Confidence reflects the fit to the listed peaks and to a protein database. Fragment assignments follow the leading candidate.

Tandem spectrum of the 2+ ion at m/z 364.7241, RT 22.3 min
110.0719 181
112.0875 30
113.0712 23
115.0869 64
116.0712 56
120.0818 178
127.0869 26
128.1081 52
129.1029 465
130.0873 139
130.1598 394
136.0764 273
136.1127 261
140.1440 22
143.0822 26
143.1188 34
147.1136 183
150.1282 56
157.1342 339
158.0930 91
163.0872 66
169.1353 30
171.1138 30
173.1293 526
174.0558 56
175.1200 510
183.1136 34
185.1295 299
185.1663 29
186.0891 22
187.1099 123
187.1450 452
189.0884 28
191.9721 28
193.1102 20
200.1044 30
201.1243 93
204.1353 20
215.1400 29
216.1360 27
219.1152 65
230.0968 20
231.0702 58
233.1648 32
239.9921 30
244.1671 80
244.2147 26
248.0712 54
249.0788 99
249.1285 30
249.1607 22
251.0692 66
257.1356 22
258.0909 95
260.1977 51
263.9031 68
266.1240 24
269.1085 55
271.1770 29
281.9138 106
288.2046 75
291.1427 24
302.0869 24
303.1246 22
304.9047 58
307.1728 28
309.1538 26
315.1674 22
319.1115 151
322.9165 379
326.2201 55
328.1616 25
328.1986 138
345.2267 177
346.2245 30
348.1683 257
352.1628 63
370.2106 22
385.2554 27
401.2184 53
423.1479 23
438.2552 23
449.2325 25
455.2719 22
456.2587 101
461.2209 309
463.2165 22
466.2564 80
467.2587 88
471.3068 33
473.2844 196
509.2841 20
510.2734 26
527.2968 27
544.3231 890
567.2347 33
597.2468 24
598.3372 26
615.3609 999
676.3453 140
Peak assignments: 175.1200 y1; 288.2046 y2; 345.2267 y3; 473.2844 y4; 544.3231 y5; 615.3609 y6; 185.1295 b2; 158.0930 y1-NH3; 271.1770 y2-NH3; 328.1986 y3-NH3; 455.2719 y4-H2O; 456.2587 y4-NH3; 527.2968 y5-NH3; 598.3372 y6-NH3; 157.1342 a2; 328.1616 AAQG internal; 370.2106 AQGI internal; 112.0875 R-NH3 immonium
Possible peptides:
  IAAQGIR	high, 95%
Formula: C31H57N11O9; Monoisotopic mass: 727.4341 Da; Mass error: -0.6 ppm; Intensity explained: 36%; Bond coverage: 6 of 6; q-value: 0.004; Precursor neutral mass: 727.434 Da; Residues whose order the peaks leave open: none

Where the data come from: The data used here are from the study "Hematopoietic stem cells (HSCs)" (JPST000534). The sample was prepared from Mus musculus. Experimental condition: material: hematopoietic stem cells. The digest was prepared with trypsin. Spectrometer: Orbitrap Fusion Lumos.